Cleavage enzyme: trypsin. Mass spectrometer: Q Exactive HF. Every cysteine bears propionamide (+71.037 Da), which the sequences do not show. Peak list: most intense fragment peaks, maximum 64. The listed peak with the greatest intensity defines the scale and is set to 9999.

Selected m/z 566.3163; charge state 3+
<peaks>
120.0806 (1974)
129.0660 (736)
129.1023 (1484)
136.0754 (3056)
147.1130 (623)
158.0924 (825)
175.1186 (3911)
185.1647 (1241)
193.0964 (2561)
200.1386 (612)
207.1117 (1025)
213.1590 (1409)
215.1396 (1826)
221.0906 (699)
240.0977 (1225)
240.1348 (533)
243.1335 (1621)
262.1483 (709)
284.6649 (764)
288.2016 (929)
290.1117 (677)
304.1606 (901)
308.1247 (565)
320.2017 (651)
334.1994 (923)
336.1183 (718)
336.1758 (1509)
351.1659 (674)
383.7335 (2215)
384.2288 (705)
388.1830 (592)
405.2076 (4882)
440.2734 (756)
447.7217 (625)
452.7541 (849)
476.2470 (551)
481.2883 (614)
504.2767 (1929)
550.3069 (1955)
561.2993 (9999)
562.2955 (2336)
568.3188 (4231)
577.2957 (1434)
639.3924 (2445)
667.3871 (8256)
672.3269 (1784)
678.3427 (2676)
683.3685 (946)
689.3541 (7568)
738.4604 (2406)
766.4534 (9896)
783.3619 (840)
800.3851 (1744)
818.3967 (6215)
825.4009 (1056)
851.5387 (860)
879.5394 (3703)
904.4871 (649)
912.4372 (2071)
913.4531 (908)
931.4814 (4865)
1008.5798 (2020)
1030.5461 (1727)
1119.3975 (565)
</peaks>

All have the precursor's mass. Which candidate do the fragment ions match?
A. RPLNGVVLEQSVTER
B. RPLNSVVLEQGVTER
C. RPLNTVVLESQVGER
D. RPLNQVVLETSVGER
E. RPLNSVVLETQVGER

B = RPLNSVVLEQGVTER. The b and y ions that match come to 5 for A, 19 for B, 3 for C, 3 for D and 16 for E.

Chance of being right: 0.99
Assigned peaks: y1 (175.12), y2 (304.16), y3 (405.21), y4 (504.28), y5 (561.30), y6 (689.35), y7 (818.40), y8 (931.48), y9 (1030.55), b4 (481.29), b5 (568.32), b5++ (284.66), b6 (667.39), b6++ (334.20), b7 (766.45), b7++ (383.73), b8 (879.54), b8++ (440.27), b9 (1008.58), y1-NH3 (158.09), y3-NH3 (388.18), y6-NH3 (672.33), y6-H2O++ (336.18), y7-H2O (800.39), b5-H2O (550.31), a6 (639.39), a7 (738.46), a8 (851.54), VL-CO internal (185.16), VL internal (213.16), LE-CO internal (215.14), LE internal (243.13)